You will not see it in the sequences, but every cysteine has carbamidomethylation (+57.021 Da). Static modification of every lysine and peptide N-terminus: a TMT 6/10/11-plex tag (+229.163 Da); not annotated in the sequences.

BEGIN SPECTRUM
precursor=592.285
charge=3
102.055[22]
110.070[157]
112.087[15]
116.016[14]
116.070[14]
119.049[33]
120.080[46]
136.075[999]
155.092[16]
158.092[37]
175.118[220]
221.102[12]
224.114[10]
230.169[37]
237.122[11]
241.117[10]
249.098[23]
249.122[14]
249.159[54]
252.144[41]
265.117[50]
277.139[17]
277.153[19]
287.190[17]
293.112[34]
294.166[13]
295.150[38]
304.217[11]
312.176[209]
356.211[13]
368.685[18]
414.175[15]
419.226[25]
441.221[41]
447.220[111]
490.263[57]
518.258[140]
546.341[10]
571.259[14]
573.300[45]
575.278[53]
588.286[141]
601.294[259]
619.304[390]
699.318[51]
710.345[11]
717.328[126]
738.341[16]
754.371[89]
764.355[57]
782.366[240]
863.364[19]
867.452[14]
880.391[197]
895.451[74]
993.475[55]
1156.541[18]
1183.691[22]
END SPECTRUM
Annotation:
immonium E 102.06
immonium H 110.07
immonium R-NH3 112.09
immonium F 120.08
immonium Y 136.08
y1-NH3 158.09
y1 175.12
cleaved tag 230.17
internal TY-CO 237.12
internal YL-CO 249.16
internal TY 265.12
internal YL 277.15
b1 287.19
internal YE 293.11
y2-H2O 294.17
y2-NH3 295.15
y2 312.18
internal FEH 414.18
a2 419.23
y3 441.22
b2 447.22
a3 490.26
b3 518.26
y4-NH3 571.26
y4 588.29
b4-H2O 601.29
b4 619.30
y5-H2O 699.32
y5 717.33
a5 754.37
b5-H2O 764.36
b5 782.37
y6-NH3 863.36
a6 867.45
y6 880.39
b6 895.45
y7 993.48
y8 1156.54
Likeliest peptide: GCATYLYEFEHR
Estimated probability: 0.99
Chemical formula: C77[13C]4H116N19[15N]O23S | Calculated monoisotopic mass: 1773.8347 Da | Intensity explained: 91% | Cleavages seen: 11 of 11 | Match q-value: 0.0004 | Source protein: Carboxylic ester hydrolase (NEMVEDRAFT_v1g160761, A7RN08) | Neutral mass: 1773.833 Da | Order taken from the database: none

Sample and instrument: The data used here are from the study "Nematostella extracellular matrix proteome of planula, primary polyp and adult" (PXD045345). Sample from Nematostella vectensis. Sample conditions: material: decellularized mesoglea (extracellular matrix). Enzyme used for proteolysis: trypsin. Source instrument: Q Exactive.